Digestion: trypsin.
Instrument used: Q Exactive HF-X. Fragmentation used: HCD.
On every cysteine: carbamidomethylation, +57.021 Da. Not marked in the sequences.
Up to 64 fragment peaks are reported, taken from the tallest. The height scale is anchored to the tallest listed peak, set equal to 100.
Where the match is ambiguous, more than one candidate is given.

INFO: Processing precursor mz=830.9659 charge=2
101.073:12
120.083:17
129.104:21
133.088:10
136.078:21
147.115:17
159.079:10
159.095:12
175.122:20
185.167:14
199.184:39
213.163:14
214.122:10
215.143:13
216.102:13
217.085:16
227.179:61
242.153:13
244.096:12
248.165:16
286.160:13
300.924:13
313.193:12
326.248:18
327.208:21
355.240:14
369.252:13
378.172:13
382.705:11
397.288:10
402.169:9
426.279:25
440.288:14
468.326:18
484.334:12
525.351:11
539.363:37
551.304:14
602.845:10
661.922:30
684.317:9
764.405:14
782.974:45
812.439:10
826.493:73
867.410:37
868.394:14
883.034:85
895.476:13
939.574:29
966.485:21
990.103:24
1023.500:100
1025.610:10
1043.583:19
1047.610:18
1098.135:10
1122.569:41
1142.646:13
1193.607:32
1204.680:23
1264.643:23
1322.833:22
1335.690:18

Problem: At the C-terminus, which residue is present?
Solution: R, arginine.

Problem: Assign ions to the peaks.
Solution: y1 175.122 | y4 551.304 | y7 867.410 | y8 966.485 | y9 1023.500 | y10 1122.569 | y11 1193.607 | y12 1264.643 | y13 1335.690 | b2 227.179 | b3 326.248 | b4 397.288 | b5 468.326 | b6 539.363 | a2 199.184 | AAA internal 214.122 | VAA internal 242.153 | VAAA internal 313.193 | AVGV internal 327.208 | LVAA internal 355.240 | imm Q 101.073 | imm F 120.083

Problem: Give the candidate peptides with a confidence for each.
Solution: LLVAAAVGVSNDTFQR
Posterior probability: 99%

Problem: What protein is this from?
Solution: Inosine-5'-monophosphate dehydrogenase (guaB, A0A1D2KFH5, Brochothrix thermosphacta), residues 221 to 236.

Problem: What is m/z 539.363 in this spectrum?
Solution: That's b6 at m/z 539.363, in other words the first 6 residues (LLVAAA), charge 1+.

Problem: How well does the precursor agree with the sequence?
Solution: Theoretical m/z = 830.9545, thus error = +13.7 ppm.

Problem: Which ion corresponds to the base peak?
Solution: m/z 1023.500, ion y9, the last 9 residues (GVSNDTFQR), charge 1+.